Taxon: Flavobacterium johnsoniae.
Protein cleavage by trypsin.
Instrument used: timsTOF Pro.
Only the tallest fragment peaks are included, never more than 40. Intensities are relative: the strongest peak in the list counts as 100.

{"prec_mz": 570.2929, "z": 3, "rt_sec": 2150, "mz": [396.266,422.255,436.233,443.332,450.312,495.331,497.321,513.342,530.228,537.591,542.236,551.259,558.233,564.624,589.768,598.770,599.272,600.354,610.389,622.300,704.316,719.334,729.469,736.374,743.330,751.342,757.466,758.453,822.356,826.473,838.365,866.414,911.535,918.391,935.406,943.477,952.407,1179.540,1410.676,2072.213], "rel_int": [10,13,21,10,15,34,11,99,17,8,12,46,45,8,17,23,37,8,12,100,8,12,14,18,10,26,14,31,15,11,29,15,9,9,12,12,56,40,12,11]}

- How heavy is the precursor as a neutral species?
  1707.857 Da. Working: subtract the proton mass 1.00728 from the m/z, then multiply by 3.

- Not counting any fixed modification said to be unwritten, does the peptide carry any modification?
  No, none.

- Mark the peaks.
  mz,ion
436.233,y3
495.331,b5-H2O
513.342,b5
551.259,y4
564.624,precursor-NH3³⁺
589.768,y10-H2O²⁺
598.770,y10²⁺
610.389,b6
622.300,y5
729.469,a7
751.342,y6
757.466,b7
838.365,y7
952.407,y8
1410.676,y12

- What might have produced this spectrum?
  GKITIPFNSEADFNR, probability 99%

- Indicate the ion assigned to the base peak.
  At m/z 622.300: y5, corresponding to the last 5 residues (ADFNR), charge 1+.

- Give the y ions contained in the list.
  y3, y4, y5, y6, y7, y8, y10 and y12.

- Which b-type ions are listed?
  b5, b6 and b7.

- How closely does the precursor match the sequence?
  Taking 570.2933 as the calculated m/z, the error equals -0.7 ppm.